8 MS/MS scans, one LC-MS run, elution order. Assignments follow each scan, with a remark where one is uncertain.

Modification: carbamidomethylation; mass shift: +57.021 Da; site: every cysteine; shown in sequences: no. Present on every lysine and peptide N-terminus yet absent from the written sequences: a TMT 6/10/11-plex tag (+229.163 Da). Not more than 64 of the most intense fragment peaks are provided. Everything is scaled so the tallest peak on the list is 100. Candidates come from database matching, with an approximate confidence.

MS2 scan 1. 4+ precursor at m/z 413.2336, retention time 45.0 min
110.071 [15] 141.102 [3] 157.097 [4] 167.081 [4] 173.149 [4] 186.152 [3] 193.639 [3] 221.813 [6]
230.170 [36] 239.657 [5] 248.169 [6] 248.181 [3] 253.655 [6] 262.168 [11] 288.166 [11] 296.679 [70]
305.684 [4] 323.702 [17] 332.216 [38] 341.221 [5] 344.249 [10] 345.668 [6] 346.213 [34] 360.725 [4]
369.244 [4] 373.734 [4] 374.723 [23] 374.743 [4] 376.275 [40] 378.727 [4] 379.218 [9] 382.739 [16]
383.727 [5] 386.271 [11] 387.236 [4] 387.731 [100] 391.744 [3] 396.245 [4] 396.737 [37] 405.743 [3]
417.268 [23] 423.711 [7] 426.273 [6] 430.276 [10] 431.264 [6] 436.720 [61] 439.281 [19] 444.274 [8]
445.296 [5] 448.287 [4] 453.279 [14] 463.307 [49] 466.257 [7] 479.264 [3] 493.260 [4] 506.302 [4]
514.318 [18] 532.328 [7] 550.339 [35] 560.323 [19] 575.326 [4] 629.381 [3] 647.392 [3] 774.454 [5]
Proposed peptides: {"RHS(+79.97)VTLPSSK": 0.99}
Chemical formula: C63[13C]8H123N18[15N]2O22P | Calculated mass: 1648.9068 Da | Backbone bonds with an ion: 8 of 9 | Protein: mRNA decay activator protein ZFP36L1 (ZFP36L1, Q07352) | Protein's organism: Homo sapiens
Assigned peaks:
110.071 [15] [H immonium] 141.102 [3] [unassigned] 157.097 [4] [unassigned] 167.081 [4] [unassigned] 173.149 [4] [unassigned] 186.152 [3] [unassigned] 193.639 [3] [b1²⁺] 221.813 [6] [unassigned]
230.170 [36] [intact tag] 239.657 [5] [unassigned] 248.169 [6] [unassigned] 248.181 [3] [unassigned] 253.655 [6] [b2-NH3²⁺] 262.168 [11] [b2²⁺] 288.166 [11] [unassigned] 296.679 [70] [b3-H3PO4²⁺]
305.684 [4] [unassigned] 323.702 [17] [unassigned] 332.216 [38] [unassigned] 341.221 [5] [unassigned] 344.249 [10] [unassigned] 345.668 [6] [b3²⁺] 346.213 [34] [b4-H3PO4²⁺] 360.725 [4] [unassigned]
369.244 [4] [unassigned] 373.734 [4] [unassigned] 374.723 [23] [unassigned] 374.743 [4] [unassigned] 376.275 [40] [y1] 378.727 [4] [unassigned] 379.218 [9] [unassigned] 382.739 [16] [unassigned]
383.727 [5] [unassigned] 386.271 [11] [b1] 387.236 [4] [unassigned] 387.731 [100] [unassigned] 391.744 [3] [unassigned] 396.245 [4] [unassigned] 396.737 [37] [b5-H3PO4²⁺] 405.743 [3] [unassigned]
417.268 [23] [unassigned] 423.711 [7] [unassigned] 426.273 [6] [unassigned] 430.276 [10] [unassigned] 431.264 [6] [y6²⁺] 436.720 [61] [b5-H2O²⁺] 439.281 [19] [unassigned] 444.274 [8] [unassigned]
445.296 [5] [y2-H2O] 448.287 [4] [unassigned] 453.279 [14] [b6-H3PO4²⁺] 463.307 [49] [y2] 466.257 [7] [unassigned] 479.264 [3] [unassigned] 493.260 [4] [b6-H2O²⁺] 506.302 [4] [b2-NH3]
514.318 [18] [unassigned] 532.328 [7] [y3-H2O] 550.339 [35] [y3] 560.323 [19] [unassigned] 575.326 [4] [unassigned] 629.381 [3] [y4-H2O] 647.392 [3] [y4] 774.454 [5] [unassigned]

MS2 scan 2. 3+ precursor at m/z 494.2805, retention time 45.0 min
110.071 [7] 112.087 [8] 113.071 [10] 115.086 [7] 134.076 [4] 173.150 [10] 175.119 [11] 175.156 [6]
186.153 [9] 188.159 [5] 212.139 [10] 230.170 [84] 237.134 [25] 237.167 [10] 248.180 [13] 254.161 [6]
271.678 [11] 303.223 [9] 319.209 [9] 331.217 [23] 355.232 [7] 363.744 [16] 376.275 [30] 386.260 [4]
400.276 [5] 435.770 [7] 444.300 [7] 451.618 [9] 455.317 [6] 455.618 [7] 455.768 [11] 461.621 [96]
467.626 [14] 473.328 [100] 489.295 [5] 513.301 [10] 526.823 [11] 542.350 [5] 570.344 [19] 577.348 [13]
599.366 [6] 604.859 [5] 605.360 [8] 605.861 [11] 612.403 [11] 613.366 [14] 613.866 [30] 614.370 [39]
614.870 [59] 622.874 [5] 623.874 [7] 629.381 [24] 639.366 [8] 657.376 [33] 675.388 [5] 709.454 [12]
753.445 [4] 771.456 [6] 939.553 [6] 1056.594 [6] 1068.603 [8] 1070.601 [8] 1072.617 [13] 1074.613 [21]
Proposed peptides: {"TLS(+79.97)GSPRPK": 0.80, "TLSGS(+79.97)PRPK": 0.20}
Protein: CDK5 and ABL1 enzyme substrate 1 (CABLES1, Q8TDN4) | Protein's organism: Homo sapiens
Assigned peaks (first sequence):
110.071 [7] [unassigned] 112.087 [8] [R-NH3 immonium] 113.071 [10] [unassigned] 115.086 [7] [unassigned] 134.076 [4] [unassigned] 173.150 [10] [unassigned] 175.119 [11] [unassigned] 175.156 [6] [unassigned]
186.153 [9] [unassigned] 188.159 [5] [unassigned] 212.139 [10] [unassigned] 230.170 [84] [intact tag] 237.134 [25] [unassigned] 237.167 [10] [y2²⁺] 248.180 [13] [unassigned] 254.161 [6] [internal-PR]
271.678 [11] [unassigned] 303.223 [9] [a1] 319.209 [9] [unassigned] 331.217 [23] [b1] 355.232 [7] [y4-NH3²⁺] 363.744 [16] [y4²⁺] 376.275 [30] [y1] 386.260 [4] [unassigned]
400.276 [5] [unassigned] 435.770 [7] [y6²⁺] 444.300 [7] [b2] 451.618 [9] [unassigned] 455.317 [6] [y2-H2O] 455.618 [7] [unassigned] 455.768 [11] [b7-H3PO4²⁺] 461.621 [96] [prec-H3PO4³⁺]
467.626 [14] [unassigned] 473.328 [100] [y2] 489.295 [5] [unassigned] 513.301 [10] [unassigned] 526.823 [11] [y8-H3PO4²⁺] 542.350 [5] [unassigned] 570.344 [19] [b4-H3PO4] 577.348 [13] [unassigned]
599.366 [6] [unassigned] 604.859 [5] [unassigned] 605.360 [8] [unassigned] 605.861 [11] [unassigned] 612.403 [11] [y3-NH3] 613.366 [14] [unassigned] 613.866 [30] [unassigned] 614.370 [39] [unassigned]
614.870 [59] [unassigned] 622.874 [5] [unassigned] 623.874 [7] [unassigned] 629.381 [24] [unassigned] 639.366 [8] [unassigned] 657.376 [33] [b5-H3PO4] 675.388 [5] [unassigned] 709.454 [12] [y4-NH3]
753.445 [4] [unassigned] 771.456 [6] [unassigned] 939.553 [6] [y7-H3PO4] 1056.594 [6] [unassigned] 1068.603 [8] [unassigned] 1070.601 [8] [unassigned] 1072.617 [13] [unassigned] 1074.613 [21] [unassigned]

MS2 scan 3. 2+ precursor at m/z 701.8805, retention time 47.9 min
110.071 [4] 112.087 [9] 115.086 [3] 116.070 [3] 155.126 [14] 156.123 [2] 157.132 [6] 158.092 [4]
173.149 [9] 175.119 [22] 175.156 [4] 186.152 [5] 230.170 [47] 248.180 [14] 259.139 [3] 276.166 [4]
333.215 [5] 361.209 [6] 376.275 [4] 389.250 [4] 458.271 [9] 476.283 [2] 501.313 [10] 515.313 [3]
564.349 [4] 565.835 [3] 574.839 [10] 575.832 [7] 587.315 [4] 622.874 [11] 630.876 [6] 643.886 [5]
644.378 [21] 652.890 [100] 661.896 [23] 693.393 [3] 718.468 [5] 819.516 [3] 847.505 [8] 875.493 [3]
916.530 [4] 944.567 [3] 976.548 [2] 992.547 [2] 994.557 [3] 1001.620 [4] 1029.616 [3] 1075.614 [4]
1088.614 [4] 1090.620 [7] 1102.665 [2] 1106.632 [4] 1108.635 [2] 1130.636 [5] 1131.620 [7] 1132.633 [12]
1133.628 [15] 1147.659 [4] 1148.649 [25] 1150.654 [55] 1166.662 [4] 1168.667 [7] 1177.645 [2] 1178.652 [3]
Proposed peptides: {"MKES(+79.97)ITR": 0.99}
Chemical formula: C51[13C]8H106N13[15N]2O19PS | Calculated mass: 1401.7457 Da | Backbone bonds with an ion: 6 of 6 | Protein: Filamin-C (FLNC, Q14315) | Protein's organism: Homo sapiens
Assigned peaks:
110.071 [4] [unassigned] 112.087 [9] [R-NH3 immonium] 115.086 [3] [unassigned] 116.070 [3] [unassigned] 155.126 [14] [unassigned] 156.123 [2] [unassigned] 157.132 [6] [unassigned] 158.092 [4] [y1-NH3]
173.149 [9] [unassigned] 175.119 [22] [y1] 175.156 [4] [unassigned] 186.152 [5] [unassigned] 230.170 [47] [intact tag] 248.180 [14] [unassigned] 259.139 [3] [y2-NH3] 276.166 [4] [y2]
333.215 [5] [a1] 361.209 [6] [b1] 376.275 [4] [unassigned] 389.250 [4] [y3] 458.271 [9] [y4-H3PO4] 476.283 [2] [unassigned] 501.313 [10] [unassigned] 515.313 [3] [b5-H3PO4²⁺]
564.349 [4] [unassigned] 565.835 [3] [b6-H3PO4²⁺] 574.839 [10] [unassigned] 575.832 [7] [unassigned] 587.315 [4] [y5-H3PO4] 622.874 [11] [unassigned] 630.876 [6] [unassigned] 643.886 [5] [unassigned]
644.378 [21] [unassigned] 652.890 [100] [prec-H3PO4²⁺] 661.896 [23] [unassigned] 693.393 [3] [unassigned] 718.468 [5] [b2] 819.516 [3] [a3] 847.505 [8] [b3] 875.493 [3] [unassigned]
916.530 [4] [b4-H3PO4] 944.567 [3] [y6-H3PO4] 976.548 [2] [unassigned] 992.547 [2] [unassigned] 994.557 [3] [unassigned] 1001.620 [4] [unassigned] 1029.616 [3] [b5-H3PO4] 1075.614 [4] [unassigned]
1088.614 [4] [unassigned] 1090.620 [7] [unassigned] 1102.665 [2] [unassigned] 1106.632 [4] [unassigned] 1108.635 [2] [unassigned] 1130.636 [5] [unassigned] 1131.620 [7] [unassigned] 1132.633 [12] [unassigned]
1133.628 [15] [unassigned] 1147.659 [4] [unassigned] 1148.649 [25] [unassigned] 1150.654 [55] [unassigned] 1166.662 [4] [unassigned] 1168.667 [7] [unassigned] 1177.645 [2] [unassigned] 1178.652 [3] [unassigned]

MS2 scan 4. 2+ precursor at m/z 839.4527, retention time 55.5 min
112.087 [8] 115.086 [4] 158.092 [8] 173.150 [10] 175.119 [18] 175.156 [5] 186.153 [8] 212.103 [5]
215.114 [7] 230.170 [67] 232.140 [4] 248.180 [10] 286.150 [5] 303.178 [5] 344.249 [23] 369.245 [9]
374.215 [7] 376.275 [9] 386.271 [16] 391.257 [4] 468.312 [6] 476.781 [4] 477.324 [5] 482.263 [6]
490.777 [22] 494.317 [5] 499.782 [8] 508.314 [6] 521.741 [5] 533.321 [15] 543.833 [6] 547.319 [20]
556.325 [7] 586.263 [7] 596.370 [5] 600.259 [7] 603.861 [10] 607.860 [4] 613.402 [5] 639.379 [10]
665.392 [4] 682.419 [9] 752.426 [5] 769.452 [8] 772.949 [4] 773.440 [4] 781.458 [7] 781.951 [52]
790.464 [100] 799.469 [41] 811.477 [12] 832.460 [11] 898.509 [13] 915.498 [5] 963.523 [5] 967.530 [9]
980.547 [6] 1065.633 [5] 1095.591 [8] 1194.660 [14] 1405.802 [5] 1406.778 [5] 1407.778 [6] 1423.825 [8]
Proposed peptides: {"RVQS(+79.97)SPNLLAAGR": 0.95}
Chemical formula: C65[13C]4H122N22[15N]O23P | Calculated mass: 1676.8926 Da | Backbone bonds with an ion: 8 of 12
Assigned peaks:
112.087 [8] [R-NH3 immonium] 115.086 [4] [unassigned] 158.092 [8] [y1-NH3] 173.150 [10] [unassigned] 175.119 [18] [y1] 175.156 [5] [unassigned] 186.153 [8] [unassigned] 212.103 [5] [internal-PN]
215.114 [7] [y2-NH3] 230.170 [67] [intact tag] 232.140 [4] [y2] 248.180 [10] [unassigned] 286.150 [5] [y3-NH3] 303.178 [5] [y3] 344.249 [23] [unassigned] 369.245 [9] [unassigned]
374.215 [7] [y4] 376.275 [9] [unassigned] 386.271 [16] [b1] 391.257 [4] [unassigned] 468.312 [6] [b2-NH3] 476.781 [4] [unassigned] 477.324 [5] [unassigned] 482.263 [6] [unassigned]
490.777 [22] [b7-H3PO4²⁺] 494.317 [5] [unassigned] 499.782 [8] [unassigned] 508.314 [6] [unassigned] 521.741 [5] [unassigned] 533.321 [15] [unassigned] 543.833 [6] [unassigned] 547.319 [20] [b8-H3PO4²⁺]
556.325 [7] [unassigned] 586.263 [7] [unassigned] 596.370 [5] [b3-NH3] 600.259 [7] [unassigned] 603.861 [10] [b9-H3PO4²⁺] 607.860 [4] [unassigned] 613.402 [5] [b3] 639.379 [10] [b10-H3PO4²⁺]
665.392 [4] [unassigned] 682.419 [9] [b4-H3PO4] 752.426 [5] [unassigned] 769.452 [8] [b5-H3PO4] 772.949 [4] [unassigned] 773.440 [4] [unassigned] 781.458 [7] [unassigned] 781.951 [52] [unassigned]
790.464 [100] [prec-H3PO4²⁺] 799.469 [41] [unassigned] 811.477 [12] [y8] 832.460 [11] [unassigned] 898.509 [13] [y9] 915.498 [5] [unassigned] 963.523 [5] [unassigned] 967.530 [9] [y10-H3PO4]
980.547 [6] [b7-H3PO4] 1065.633 [5] [unassigned] 1095.591 [8] [y11-H3PO4] 1194.660 [14] [y12-H3PO4] 1405.802 [5] [b12-H3PO4] 1406.778 [5] [unassigned] 1407.778 [6] [unassigned] 1423.825 [8] [unassigned]

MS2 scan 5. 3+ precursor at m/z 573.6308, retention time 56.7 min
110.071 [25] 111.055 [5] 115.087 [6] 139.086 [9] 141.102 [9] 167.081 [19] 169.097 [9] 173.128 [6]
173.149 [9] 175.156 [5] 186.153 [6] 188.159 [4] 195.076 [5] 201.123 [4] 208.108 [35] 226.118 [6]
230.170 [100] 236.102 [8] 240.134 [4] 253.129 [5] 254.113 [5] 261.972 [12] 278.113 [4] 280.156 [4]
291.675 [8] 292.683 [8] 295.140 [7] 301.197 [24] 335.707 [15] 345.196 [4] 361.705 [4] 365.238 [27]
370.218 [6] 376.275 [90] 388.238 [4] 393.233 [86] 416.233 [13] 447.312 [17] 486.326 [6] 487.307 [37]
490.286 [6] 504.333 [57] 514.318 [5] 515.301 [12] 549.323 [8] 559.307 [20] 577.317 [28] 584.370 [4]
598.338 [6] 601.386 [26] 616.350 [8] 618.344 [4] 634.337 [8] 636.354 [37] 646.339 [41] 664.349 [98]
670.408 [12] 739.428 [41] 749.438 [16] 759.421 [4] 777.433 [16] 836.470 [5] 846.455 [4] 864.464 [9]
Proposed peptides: {"YPSSISSS(+79.97)PQK": 0.95}
Chemical formula: C67[13C]8H122N15[15N]2O26P | Calculated mass: 1717.8694 Da | Backbone bonds with an ion: 9 of 10 | Protein: Ubiquitin-associated protein 2-like (UBAP2L, Q14157) | Protein's organism: Homo sapiens
Assigned peaks:
110.071 [25] [unassigned] 111.055 [5] [unassigned] 115.087 [6] [unassigned] 139.086 [9] [unassigned] 141.102 [9] [unassigned] 167.081 [19] [unassigned] 169.097 [9] [unassigned] 173.128 [6] [internal-SI-CO]
173.149 [9] [unassigned] 175.156 [5] [unassigned] 186.153 [6] [unassigned] 188.159 [4] [unassigned] 195.076 [5] [unassigned] 201.123 [4] [internal-SI] 208.108 [35] [unassigned] 226.118 [6] [internal-PQ]
230.170 [100] [intact tag] 236.102 [8] [unassigned] 240.134 [4] [unassigned] 253.129 [5] [unassigned] 254.113 [5] [unassigned] 261.972 [12] [unassigned] 278.113 [4] [unassigned] 280.156 [4] [unassigned]
291.675 [8] [unassigned] 292.683 [8] [y3-NH3²⁺] 295.140 [7] [unassigned] 301.197 [24] [y3²⁺] 335.707 [15] [y4-H3PO4²⁺] 345.196 [4] [unassigned] 361.705 [4] [unassigned] 365.238 [27] [a1]
370.218 [6] [unassigned] 376.275 [90] [y1] 388.238 [4] [unassigned] 393.233 [86] [b1] 416.233 [13] [unassigned] 447.312 [17] [unassigned] 486.326 [6] [y2-H2O] 487.307 [37] [y2-NH3]
490.286 [6] [b2] 504.333 [57] [y2] 514.318 [5] [unassigned] 515.301 [12] [unassigned] 549.323 [8] [a3] 559.307 [20] [b3-H2O] 577.317 [28] [b3] 584.370 [4] [unassigned]
598.338 [6] [unassigned] 601.386 [26] [y3] 616.350 [8] [unassigned] 618.344 [4] [unassigned] 634.337 [8] [unassigned] 636.354 [37] [a4] 646.339 [41] [b4-H2O] 664.349 [98] [b4]
670.408 [12] [y4-H3PO4] 739.428 [41] [unassigned] 749.438 [16] [a5] 759.421 [4] [b5-H2O] 777.433 [16] [b5] 836.470 [5] [a6] 846.455 [4] [b6-H2O] 864.464 [9] [b6]

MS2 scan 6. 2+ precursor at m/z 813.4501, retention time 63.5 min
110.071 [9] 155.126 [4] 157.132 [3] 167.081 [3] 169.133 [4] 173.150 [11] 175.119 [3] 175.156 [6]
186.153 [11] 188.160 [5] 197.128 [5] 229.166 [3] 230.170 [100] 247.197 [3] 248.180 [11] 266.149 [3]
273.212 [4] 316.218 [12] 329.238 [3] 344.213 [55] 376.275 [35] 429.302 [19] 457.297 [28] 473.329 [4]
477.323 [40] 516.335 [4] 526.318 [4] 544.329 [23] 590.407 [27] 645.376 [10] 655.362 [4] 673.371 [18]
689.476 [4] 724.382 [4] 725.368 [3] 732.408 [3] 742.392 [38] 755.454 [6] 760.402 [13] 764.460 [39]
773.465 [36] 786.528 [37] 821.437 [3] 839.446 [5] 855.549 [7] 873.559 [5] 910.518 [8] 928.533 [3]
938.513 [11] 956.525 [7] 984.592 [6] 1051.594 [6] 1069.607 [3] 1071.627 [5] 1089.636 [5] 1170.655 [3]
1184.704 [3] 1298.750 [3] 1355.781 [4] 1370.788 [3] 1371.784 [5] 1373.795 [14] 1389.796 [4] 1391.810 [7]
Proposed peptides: {"NLSES(+79.97)PVITK": 0.99}
Chemical formula: C63[13C]8H123N14[15N]2O24P | Calculated mass: 1624.8843 Da | Backbone bonds with an ion: 9 of 9 | Protein: Nucleosome-remodeling factor subunit BPTF (BPTF, Q12830) | Protein's organism: Homo sapiens
Assigned peaks:
110.071 [9] [unassigned] 155.126 [4] [unassigned] 157.132 [3] [unassigned] 167.081 [3] [unassigned] 169.133 [4] [internal-PV-CO] 173.150 [11] [unassigned] 175.119 [3] [unassigned] 175.156 [6] [unassigned]
186.153 [11] [unassigned] 188.160 [5] [unassigned] 197.128 [5] [internal-PV] 229.166 [3] [unassigned] 230.170 [100] [intact tag] 247.197 [3] [unassigned] 248.180 [11] [unassigned] 266.149 [3] [unassigned]
273.212 [4] [unassigned] 316.218 [12] [a1] 329.238 [3] [unassigned] 344.213 [55] [b1] 376.275 [35] [y1] 429.302 [19] [a2] 457.297 [28] [b2] 473.329 [4] [unassigned]
477.323 [40] [y2] 516.335 [4] [a3] 526.318 [4] [b3-H2O] 544.329 [23] [b3] 590.407 [27] [y3] 645.376 [10] [a4] 655.362 [4] [b4-H2O] 673.371 [18] [b4]
689.476 [4] [y4] 724.382 [4] [unassigned] 725.368 [3] [unassigned] 732.408 [3] [unassigned] 742.392 [38] [b5-H3PO4] 755.454 [6] [unassigned] 760.402 [13] [unassigned] 764.460 [39] [prec-H3PO4²⁺]
773.465 [36] [unassigned] 786.528 [37] [y5] 821.437 [3] [unassigned] 839.446 [5] [b6-H3PO4] 855.549 [7] [y6-H3PO4] 873.559 [5] [unassigned] 910.518 [8] [unassigned] 928.533 [3] [unassigned]
938.513 [11] [b7-H3PO4] 956.525 [7] [unassigned] 984.592 [6] [y7-H3PO4] 1051.594 [6] [b8-H3PO4] 1069.607 [3] [unassigned] 1071.627 [5] [y8-H3PO4] 1089.636 [5] [unassigned] 1170.655 [3] [unassigned]
1184.704 [3] [y9-H3PO4] 1298.750 [3] [unassigned] 1355.781 [4] [unassigned] 1370.788 [3] [unassigned] 1371.784 [5] [unassigned] 1373.795 [14] [unassigned] 1389.796 [4] [unassigned] 1391.810 [7] [unassigned]

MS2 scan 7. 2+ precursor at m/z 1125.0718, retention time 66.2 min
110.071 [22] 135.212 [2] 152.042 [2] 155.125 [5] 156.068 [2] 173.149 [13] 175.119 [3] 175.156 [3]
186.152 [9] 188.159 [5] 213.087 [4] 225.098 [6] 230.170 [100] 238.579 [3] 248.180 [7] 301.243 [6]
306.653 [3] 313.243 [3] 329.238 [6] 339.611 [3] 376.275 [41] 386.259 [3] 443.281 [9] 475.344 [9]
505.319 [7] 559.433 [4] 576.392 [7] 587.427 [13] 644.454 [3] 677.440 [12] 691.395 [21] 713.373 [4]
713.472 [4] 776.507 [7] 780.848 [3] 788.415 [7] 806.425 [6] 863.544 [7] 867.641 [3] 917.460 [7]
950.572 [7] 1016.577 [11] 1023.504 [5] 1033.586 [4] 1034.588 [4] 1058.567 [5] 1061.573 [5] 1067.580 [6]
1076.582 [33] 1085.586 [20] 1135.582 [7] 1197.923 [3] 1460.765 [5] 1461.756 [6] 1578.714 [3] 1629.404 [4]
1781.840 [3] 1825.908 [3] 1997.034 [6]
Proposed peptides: {"KGS(+79.97)STDISEDWEK": 0.55, "KGSST(+79.97)DISEDWEK": 0.20, "KGSS(+79.97)TDISEDWEK": 0.15, "KGSSTDIS(+79.97)EDWEK": 0.05}
Protein: BSD domain-containing protein 1 (BSDC1, Q9NW68) | Protein's organism: Homo sapiens
Assigned peaks (first sequence):
110.071 [22] [unassigned] 135.212 [2] [unassigned] 152.042 [2] [unassigned] 155.125 [5] [unassigned] 156.068 [2] [unassigned] 173.149 [13] [unassigned] 175.119 [3] [unassigned] 175.156 [3] [unassigned]
186.152 [9] [unassigned] 188.159 [5] [unassigned] 213.087 [4] [unassigned] 225.098 [6] [unassigned] 230.170 [100] [intact tag] 238.579 [3] [unassigned] 248.180 [7] [unassigned] 301.243 [6] [unassigned]
306.653 [3] [unassigned] 313.243 [3] [unassigned] 329.238 [6] [unassigned] 339.611 [3] [unassigned] 376.275 [41] [y1] 386.259 [3] [unassigned] 443.281 [9] [unassigned] 475.344 [9] [unassigned]
505.319 [7] [y2] 559.433 [4] [a1] 576.392 [7] [unassigned] 587.427 [13] [b1] 644.454 [3] [b2] 677.440 [12] [unassigned] 691.395 [21] [y3] 713.373 [4] [unassigned]
713.472 [4] [b3-H3PO4] 776.507 [7] [unassigned] 780.848 [3] [unassigned] 788.415 [7] [y4-H2O] 806.425 [6] [y4] 863.544 [7] [unassigned] 867.641 [3] [unassigned] 917.460 [7] [y5-H2O]
950.572 [7] [unassigned] 1016.577 [11] [b6-H3PO4] 1023.504 [5] [unassigned] 1033.586 [4] [unassigned] 1034.588 [4] [unassigned] 1058.567 [5] [unassigned] 1061.573 [5] [unassigned] 1067.580 [6] [unassigned]
1076.582 [33] [unassigned] 1085.586 [20] [unassigned] 1135.582 [7] [y7] 1197.923 [3] [unassigned] 1460.765 [5] [b10-H3PO4] 1461.756 [6] [b10-H3PO4 13C] 1578.714 [3] [unassigned] 1629.404 [4] [unassigned]
1781.840 [3] [unassigned] 1825.908 [3] [unassigned] 1997.034 [6] [unassigned]

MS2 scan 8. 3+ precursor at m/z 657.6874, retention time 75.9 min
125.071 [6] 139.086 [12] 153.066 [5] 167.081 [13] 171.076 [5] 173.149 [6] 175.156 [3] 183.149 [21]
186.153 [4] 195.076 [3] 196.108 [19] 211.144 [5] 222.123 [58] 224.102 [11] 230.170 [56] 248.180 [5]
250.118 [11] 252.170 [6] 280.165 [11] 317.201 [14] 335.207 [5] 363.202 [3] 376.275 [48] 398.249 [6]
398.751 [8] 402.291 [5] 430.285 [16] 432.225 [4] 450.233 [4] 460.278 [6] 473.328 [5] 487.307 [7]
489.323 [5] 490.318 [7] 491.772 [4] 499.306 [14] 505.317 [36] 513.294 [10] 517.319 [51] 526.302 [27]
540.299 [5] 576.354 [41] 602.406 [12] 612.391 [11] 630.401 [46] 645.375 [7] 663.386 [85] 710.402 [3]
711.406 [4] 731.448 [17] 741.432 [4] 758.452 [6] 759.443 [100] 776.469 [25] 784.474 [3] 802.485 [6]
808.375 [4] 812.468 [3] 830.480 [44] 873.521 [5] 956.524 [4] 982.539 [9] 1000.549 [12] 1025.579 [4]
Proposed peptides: {"SLSLEATS(+79.97)PLSAEK": 0.85, "SLSLEAT(+79.97)SPLSAEK": 0.15}
Chemical formula: C77[13C]8H146N17[15N]2O31P | Calculated mass: 1970.0379 Da | Backbone bonds with an ion: 12 of 13 | Protein: Partner and localizer of BRCA2 (PALB2, Q86YC2) | Protein's organism: Homo sapiens
Assigned peaks (first sequence):
125.071 [6] [unassigned] 139.086 [12] [unassigned] 153.066 [5] [unassigned] 167.081 [13] [unassigned] 171.076 [5] [unassigned] 173.149 [6] [unassigned] 175.156 [3] [unassigned] 183.149 [21] [internal-PL-CO]
186.153 [4] [unassigned] 195.076 [3] [unassigned] 196.108 [19] [unassigned] 211.144 [5] [internal-PL] 222.123 [58] [unassigned] 224.102 [11] [unassigned] 230.170 [56] [intact tag] 248.180 [5] [unassigned]
250.118 [11] [unassigned] 252.170 [6] [unassigned] 280.165 [11] [y3-NH3²⁺] 317.201 [14] [b1] 335.207 [5] [unassigned] 363.202 [3] [unassigned] 376.275 [48] [y1] 398.249 [6] [unassigned]
398.751 [8] [unassigned] 402.291 [5] [a2] 430.285 [16] [b2] 432.225 [4] [unassigned] 450.233 [4] [unassigned] 460.278 [6] [unassigned] 473.328 [5] [unassigned] 487.307 [7] [y2-H2O]
489.323 [5] [a3] 490.318 [7] [unassigned] 491.772 [4] [unassigned] 499.306 [14] [b3-H2O] 505.317 [36] [y2] 513.294 [10] [unassigned] 517.319 [51] [b3] 526.302 [27] [unassigned]
540.299 [5] [unassigned] 576.354 [41] [y3] 602.406 [12] [a4] 612.391 [11] [b4-H2O] 630.401 [46] [b4] 645.375 [7] [y4-H2O] 663.386 [85] [y4] 710.402 [3] [unassigned]
711.406 [4] [unassigned] 731.448 [17] [a5] 741.432 [4] [b5-H2O] 758.452 [6] [y5-H2O] 759.443 [100] [b5] 776.469 [25] [y5] 784.474 [3] [unassigned] 802.485 [6] [a6]
808.375 [4] [unassigned] 812.468 [3] [b6-H2O] 830.480 [44] [b6] 873.521 [5] [y6] 956.524 [4] [unassigned] 982.539 [9] [unassigned] 1000.549 [12] [b8-H3PO4] 1025.579 [4] [unassigned]

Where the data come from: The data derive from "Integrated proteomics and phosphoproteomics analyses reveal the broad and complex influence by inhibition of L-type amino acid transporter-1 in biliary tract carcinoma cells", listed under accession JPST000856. The sample is from Homo sapiens. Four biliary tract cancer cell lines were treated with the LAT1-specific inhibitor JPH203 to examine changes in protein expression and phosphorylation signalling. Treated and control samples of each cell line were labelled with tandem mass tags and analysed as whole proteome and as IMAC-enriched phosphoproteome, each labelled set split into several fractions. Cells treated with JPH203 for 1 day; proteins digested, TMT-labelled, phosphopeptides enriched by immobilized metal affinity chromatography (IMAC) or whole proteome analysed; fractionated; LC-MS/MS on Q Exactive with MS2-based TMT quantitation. Conditions of this sample: strain: HuCCT1; material: biliary tract cancer cells; extract: IMAC phosphopeptide enrichment. Cleaved with trypsin. The data come from Q Exactive.